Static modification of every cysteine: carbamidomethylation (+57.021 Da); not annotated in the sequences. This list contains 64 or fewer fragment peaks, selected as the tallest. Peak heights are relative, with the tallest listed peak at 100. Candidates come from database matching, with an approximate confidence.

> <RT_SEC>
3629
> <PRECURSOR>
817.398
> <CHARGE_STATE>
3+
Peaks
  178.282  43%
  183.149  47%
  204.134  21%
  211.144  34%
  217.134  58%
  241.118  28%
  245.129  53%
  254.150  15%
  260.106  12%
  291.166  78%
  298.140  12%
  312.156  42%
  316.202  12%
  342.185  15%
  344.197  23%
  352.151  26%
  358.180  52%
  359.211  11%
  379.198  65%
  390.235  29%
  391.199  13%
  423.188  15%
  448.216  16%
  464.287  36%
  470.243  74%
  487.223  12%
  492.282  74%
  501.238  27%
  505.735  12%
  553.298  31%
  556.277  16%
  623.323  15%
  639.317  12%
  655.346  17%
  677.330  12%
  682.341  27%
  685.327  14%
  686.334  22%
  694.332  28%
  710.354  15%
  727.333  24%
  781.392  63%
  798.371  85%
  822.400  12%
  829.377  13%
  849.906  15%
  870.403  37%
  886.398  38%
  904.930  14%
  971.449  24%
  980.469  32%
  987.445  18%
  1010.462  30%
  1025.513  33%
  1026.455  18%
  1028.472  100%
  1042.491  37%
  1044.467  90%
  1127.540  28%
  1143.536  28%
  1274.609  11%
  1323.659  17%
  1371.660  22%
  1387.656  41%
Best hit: QAVPLM[+15.9949]QPESPIVGTGM[+15.9949]EYVSGK - 0.99
Theoretical neutral mass: 2449.1869 Da
Intensity explained: 33%
Neutral mass: 2449.172 Da
Order not shown by the fragments: Q1-L5, M6-I12, G22-K23
Identified fragments: 204.134 -> y2; 291.166 -> y3; 358.180 -> PLM[+15.9949] internal; 379.198 -> b4-NH3; 390.235 -> y4; 492.282 -> b5-NH3; 553.298 -> y5; 639.317 -> b6-NH3; 682.341 -> y6; 822.400 -> y8-CH4SO; 829.377 -> y7; 886.398 -> y8; 971.449 -> y18^2; 980.469 -> y10-CH4SO; 987.445 -> y9; 1026.455 -> y10-H2O; 1044.467 -> y10; 1143.536 -> y11

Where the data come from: Recorded for this sample: organism: Bacillus subtilis; material: purified RNA polymerase complex; genotype: RNAP from helD and rpoE (delta) deletion strain; treatment: none (RNAP alone); extract: SEC-enriched crosslinked peptides; fraction: SEC fraction 5. Proteins were proteolysed with trypsin. Note that the instrument was Orbitrap Fusion Lumos.